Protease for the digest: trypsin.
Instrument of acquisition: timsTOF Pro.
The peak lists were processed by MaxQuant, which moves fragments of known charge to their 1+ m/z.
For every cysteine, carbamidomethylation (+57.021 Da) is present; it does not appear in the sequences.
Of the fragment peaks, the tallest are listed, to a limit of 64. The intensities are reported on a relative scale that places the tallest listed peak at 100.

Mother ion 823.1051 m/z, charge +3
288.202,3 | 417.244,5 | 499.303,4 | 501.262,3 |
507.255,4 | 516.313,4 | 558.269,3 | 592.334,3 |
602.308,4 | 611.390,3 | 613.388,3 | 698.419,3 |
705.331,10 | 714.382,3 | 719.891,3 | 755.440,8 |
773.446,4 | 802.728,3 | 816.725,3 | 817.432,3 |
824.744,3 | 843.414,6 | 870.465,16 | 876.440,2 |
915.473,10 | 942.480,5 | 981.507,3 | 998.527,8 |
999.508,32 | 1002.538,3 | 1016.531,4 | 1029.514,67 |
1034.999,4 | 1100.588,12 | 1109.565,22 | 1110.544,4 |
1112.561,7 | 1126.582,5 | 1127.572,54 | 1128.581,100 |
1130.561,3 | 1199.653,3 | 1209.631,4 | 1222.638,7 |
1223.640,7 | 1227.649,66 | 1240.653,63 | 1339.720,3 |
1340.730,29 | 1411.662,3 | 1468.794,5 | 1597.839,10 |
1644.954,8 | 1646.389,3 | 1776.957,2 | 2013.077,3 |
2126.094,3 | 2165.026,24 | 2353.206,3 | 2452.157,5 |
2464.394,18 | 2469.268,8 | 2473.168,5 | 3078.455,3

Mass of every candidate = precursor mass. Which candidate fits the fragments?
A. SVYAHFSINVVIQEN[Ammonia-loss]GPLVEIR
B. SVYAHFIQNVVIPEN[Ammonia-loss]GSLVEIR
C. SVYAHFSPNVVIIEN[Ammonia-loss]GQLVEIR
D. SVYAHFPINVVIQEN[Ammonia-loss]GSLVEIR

Which one? D, SVYAHFPINVVIQEN[Ammonia-loss]GSLVEIR. For the b and y ions, the match counts are 5 for A, 12 for B, 6 for C and 20 for D.

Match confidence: highly likely, 90%
Fragment annotation:
- 1128.581: b10
- 1029.514: b9
- 1227.649: b11
- 1240.653: y11
- 1127.572: y10
- 999.508: y9
- 1340.730: b12
- 1109.565: y10-H2O
- 870.465: y8
- 1100.588: a10
- 1597.839: b14
- 705.331: b6
- 915.473: b8
- 755.440: y7-H2O
- 1223.640: y11-H2O M+1
- 1222.638: y11-H2O
- 1468.794: b13
- 417.244: y3
- 516.313: y4
- 1110.544: y10-NH3
- 773.446: y7
- 1209.631: b11-H2O
- 611.390: y5-H2O
- 1199.653: a11
- 698.419: y6-H2O
- 1339.720: y12
- 288.202: y2
- 558.269: b5
- 817.432: precursor-NH3^3
- 719.891: y13^2
- 981.507: y9-H2O
- 876.440: b16^2